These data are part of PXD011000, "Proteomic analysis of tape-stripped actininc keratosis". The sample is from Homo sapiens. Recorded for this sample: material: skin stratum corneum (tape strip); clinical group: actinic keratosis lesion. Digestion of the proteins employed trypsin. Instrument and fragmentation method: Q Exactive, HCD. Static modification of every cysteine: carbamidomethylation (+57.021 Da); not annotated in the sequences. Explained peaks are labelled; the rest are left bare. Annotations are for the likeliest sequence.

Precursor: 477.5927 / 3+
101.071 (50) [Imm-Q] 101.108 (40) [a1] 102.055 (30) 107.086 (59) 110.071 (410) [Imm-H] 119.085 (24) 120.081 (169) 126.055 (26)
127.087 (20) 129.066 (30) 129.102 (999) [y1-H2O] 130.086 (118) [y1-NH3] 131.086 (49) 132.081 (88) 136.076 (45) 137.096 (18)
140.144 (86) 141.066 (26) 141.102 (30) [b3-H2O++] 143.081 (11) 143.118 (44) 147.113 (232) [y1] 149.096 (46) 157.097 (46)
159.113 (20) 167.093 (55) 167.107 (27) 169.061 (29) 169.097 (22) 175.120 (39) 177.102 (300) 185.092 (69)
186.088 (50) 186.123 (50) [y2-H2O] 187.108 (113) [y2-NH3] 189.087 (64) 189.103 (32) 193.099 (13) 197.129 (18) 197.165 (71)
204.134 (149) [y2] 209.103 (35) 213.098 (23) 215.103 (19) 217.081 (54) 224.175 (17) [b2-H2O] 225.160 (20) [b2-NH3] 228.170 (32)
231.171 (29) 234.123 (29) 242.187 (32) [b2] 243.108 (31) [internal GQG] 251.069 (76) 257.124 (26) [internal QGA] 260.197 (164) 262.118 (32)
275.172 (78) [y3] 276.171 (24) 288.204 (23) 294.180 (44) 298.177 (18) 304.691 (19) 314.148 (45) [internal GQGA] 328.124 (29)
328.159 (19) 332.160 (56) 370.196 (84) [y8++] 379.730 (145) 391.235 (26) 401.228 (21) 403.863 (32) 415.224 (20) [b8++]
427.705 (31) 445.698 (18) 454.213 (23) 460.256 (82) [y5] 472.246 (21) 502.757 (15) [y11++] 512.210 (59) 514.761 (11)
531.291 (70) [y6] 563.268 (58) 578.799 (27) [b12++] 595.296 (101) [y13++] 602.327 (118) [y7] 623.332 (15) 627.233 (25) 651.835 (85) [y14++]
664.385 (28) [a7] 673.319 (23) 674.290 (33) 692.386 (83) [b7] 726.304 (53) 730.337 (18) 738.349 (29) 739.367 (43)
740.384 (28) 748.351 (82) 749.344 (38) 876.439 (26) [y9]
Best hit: KLGQGAHHAAGQAGK
Chance of being right: 99%
Other candidates: none
Modifications: none
Chemical formula: C60H99N23O18
Calculated monoisotopic mass: 1429.7538 Da
Explained intensity: 50%
Bond coverage: 11 of 14
Observed mass: 1429.756 Da
Peptide ends: one end was not made by the enzyme